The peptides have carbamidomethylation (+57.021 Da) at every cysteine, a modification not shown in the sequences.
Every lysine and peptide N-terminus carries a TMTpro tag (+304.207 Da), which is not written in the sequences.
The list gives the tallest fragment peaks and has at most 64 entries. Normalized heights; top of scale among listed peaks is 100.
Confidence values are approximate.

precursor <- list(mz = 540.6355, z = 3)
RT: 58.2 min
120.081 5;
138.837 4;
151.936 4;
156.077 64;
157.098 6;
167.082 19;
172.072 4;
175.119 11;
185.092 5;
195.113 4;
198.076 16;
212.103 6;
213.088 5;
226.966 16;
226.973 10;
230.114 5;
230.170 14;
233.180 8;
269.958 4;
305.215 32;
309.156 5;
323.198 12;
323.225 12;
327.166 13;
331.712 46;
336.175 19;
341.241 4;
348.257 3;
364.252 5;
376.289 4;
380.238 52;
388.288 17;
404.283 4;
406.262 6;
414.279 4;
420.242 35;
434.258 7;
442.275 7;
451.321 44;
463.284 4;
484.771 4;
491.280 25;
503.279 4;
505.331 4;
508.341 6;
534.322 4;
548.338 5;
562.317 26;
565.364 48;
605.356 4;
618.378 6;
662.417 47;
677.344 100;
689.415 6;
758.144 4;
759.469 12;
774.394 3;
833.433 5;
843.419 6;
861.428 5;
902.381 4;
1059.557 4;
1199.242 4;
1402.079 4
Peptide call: DAADPSPPNK (99%)
Molecular formula: C58[13C]14H116N14[15N]4O23; Theoretical neutral mass: 1618.8812 Da; Error: +2.2 ppm; Organism: Rattus norvegicus
Assigned peaks: b4 677.34; y4++ 380.24; y2 565.36; y3 662.42; y3++ 331.71; y1 451.32; b1 420.24; cleaved tag 305.22; b3 562.32; b2 491.28; PS-H2O internal 167.08; y3-NH3++ 323.20; y4 759.47; PN internal 212.10; PS-CO internal 157.10; b6-H2O 843.42; b6 861.43; PS internal 185.09; y2-NH3 548.34; DP internal 213.09; PPN internal 309.16; a6 833.43; a2 463.28; a3 534.32; PP internal 195.11; b5 774.39

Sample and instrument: The sample analysed here came from Rattus norvegicus. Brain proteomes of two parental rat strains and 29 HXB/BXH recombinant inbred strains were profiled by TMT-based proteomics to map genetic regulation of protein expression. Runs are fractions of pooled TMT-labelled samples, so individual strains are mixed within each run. Sample details: material: whole brain. Digestion enzyme: trypsin. The instrument was Orbitrap Fusion, and the fragmentation method was HCD.